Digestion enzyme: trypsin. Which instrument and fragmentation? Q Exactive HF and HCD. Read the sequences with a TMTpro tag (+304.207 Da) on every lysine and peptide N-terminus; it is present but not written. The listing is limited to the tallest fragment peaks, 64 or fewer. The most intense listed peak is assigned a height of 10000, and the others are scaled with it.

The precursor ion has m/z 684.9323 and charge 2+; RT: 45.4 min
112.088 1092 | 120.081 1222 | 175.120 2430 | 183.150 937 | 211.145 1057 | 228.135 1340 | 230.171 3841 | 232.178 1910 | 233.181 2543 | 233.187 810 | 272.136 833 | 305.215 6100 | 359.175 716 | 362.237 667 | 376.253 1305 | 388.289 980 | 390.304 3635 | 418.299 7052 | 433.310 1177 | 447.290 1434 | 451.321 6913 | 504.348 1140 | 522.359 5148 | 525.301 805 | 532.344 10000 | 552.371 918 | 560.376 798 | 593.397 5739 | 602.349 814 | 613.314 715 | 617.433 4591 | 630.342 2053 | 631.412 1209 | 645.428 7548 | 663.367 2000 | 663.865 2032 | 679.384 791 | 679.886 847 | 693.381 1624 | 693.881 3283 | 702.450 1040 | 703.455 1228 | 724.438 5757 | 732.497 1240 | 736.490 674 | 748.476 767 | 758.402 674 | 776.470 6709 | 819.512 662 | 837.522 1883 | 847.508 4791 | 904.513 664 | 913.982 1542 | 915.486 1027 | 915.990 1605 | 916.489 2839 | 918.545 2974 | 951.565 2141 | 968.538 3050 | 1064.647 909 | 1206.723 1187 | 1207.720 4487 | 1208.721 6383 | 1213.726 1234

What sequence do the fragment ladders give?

The precursor's neutral mass is 1367.850 Da, given m/z 684.9323 and charge 2+.

y series read C-terminus first; origin at water plus a proton (19.018):
y1 451.321: +432.303 = K(+304.21)
y2 522.359: +71.038 = A
y3 593.397: +71.038 = A
y4 724.438: +131.041 = M
y5 837.522: +113.084 = L/I
y6 951.565: +114.043 = N
MH+ exceeds the last y ion by 417.29, corresponding to L/I with the terminal +304.21

b series, read from the N-terminus, beginning at a proton (1.007):
b1 418.299: +417.292 = L/I with the terminal +304.21
b2 532.344: +114.045 = N
b3 645.428: +113.084 = L/I
b4 776.470: +131.042 = M
b5 847.508: +71.038 = A
b6 918.545: +71.037 = A
What is left from the last b ion to MH+ less water: 432.30 = K(+304.21)

LNIMAAK matches; calculated mass 1367.846 Da. Note that the steps do not separate L from I.

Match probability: 99%
Identified fragments:
y1: 451.321
y2: 522.359
y3: 593.397
y4: 724.438
y5: 837.522
y6: 951.565
b1: 418.299
b2: 532.344
b3: 645.428
b4: 776.470
b5: 847.508
b6: 918.545
y1-H2O: 433.310
a1: 390.304
a2: 504.348
a3: 617.433
a4: 748.476
a5: 819.512
int NI: 228.135
int NIM: 359.175
cleaved tag: 305.215